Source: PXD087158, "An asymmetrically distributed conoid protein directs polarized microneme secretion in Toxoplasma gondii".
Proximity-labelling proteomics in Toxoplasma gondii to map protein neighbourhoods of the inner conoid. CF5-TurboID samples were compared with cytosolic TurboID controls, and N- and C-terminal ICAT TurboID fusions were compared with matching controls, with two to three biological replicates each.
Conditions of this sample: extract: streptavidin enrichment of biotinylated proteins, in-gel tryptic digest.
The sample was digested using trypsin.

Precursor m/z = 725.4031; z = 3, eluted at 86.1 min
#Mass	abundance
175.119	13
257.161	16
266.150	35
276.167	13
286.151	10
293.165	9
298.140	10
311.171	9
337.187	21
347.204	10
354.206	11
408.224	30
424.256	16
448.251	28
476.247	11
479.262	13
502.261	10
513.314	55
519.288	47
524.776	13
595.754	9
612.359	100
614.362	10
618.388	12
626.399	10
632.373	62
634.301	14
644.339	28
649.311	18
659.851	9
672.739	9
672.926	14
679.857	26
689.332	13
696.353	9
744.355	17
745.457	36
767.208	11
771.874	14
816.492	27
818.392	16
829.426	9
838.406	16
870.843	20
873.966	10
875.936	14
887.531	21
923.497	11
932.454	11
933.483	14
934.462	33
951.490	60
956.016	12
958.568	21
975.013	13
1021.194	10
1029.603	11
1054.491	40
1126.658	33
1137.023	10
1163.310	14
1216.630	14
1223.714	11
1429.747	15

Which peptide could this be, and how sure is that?
GPLGVGDQNLPPAAAALLATATR
P(correct): 99%
Alternatives: nothing close

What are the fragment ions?
y1 = 175.119, PPA internal = 266.150, y2 = 276.167, PAAA internal = 311.171, PPAA internal = 337.187, y3 = 347.204, PPAAA internal = 408.224, b5 = 424.256, y4 = 448.251, PPAAAA internal = 479.262, y5-NH3 = 502.261, y5 = 519.288, y13^2 = 612.359, y6-H2O = 614.362, y6 = 632.373, y7 = 745.457, y8 = 816.492, b9 = 838.406, y9 = 887.531, a10 = 923.497, b10-H2O = 933.483, b10-NH3 = 934.462, b10 = 951.490, y10 = 958.568, y11 = 1029.603, y12 = 1126.658, b13 = 1216.630, y13 = 1223.714, b16 = 1429.747

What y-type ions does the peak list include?
y1, y2, y3, y4, y5, y6, y7, y8, y9, y10, y11, y12 and y13.

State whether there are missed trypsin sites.
Missed cleavages: none.

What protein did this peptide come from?
Pumilio-family RNA binding repeat-containing protein (TGME49_260600, S8F7J5), residues 914 to 936.

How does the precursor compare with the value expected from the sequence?
We calculate m/z 725.4024, so the error is +0.9 ppm.